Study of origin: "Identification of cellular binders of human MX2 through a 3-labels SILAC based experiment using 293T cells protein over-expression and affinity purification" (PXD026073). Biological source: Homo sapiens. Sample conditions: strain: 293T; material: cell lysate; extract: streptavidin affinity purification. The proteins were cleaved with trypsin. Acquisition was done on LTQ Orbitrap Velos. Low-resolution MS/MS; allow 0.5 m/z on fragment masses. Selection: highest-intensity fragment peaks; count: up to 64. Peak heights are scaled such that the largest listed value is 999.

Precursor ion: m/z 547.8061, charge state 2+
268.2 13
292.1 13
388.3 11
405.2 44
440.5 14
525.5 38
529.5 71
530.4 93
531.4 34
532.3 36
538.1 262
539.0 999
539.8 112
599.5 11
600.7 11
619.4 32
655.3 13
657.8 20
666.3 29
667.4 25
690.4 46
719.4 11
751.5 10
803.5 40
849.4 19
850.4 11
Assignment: QYIATIHSR(+6) (confidence 75%)
Neutral mass: 1093.598 Da
Peak identities:
* 539.0 = parent-H2O++
* 803.5 = y7
* 619.4 = y5
* 268.2 = y2
* 292.1 = b2